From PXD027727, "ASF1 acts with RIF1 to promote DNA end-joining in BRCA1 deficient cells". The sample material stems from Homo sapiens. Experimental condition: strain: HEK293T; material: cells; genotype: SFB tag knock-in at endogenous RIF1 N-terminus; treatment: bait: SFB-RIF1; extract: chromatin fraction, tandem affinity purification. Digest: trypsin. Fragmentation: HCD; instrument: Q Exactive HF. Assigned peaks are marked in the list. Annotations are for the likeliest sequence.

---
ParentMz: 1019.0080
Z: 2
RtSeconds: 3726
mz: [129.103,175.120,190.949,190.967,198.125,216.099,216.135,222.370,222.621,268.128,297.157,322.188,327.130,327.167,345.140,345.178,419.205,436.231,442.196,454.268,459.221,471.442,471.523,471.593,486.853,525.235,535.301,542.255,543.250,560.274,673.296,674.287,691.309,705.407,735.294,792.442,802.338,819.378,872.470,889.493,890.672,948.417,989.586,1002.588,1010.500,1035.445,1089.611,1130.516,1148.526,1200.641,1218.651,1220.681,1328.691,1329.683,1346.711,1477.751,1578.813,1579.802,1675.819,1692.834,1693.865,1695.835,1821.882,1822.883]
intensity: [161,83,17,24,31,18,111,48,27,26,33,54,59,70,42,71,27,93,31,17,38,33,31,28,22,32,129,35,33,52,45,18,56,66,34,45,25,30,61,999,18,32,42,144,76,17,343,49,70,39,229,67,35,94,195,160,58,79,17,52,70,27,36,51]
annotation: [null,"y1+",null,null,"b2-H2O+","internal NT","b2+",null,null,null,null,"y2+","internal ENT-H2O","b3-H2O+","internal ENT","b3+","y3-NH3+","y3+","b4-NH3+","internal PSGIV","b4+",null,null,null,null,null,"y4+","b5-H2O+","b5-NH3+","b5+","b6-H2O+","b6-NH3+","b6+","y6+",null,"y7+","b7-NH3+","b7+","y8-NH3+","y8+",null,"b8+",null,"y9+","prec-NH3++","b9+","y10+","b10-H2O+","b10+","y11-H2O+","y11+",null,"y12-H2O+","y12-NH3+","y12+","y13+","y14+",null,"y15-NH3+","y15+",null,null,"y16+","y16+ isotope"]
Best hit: SKENTMQESLPSGIVNFR
Probability: 0.99
Calculated monoisotopic mass: 2035.9997 Da
Intensity explained: 83%
Bond coverage: 15 of 17
Protein's organism: Homo sapiens
Residues whose order the peaks leave open: S1-K2, G13-I14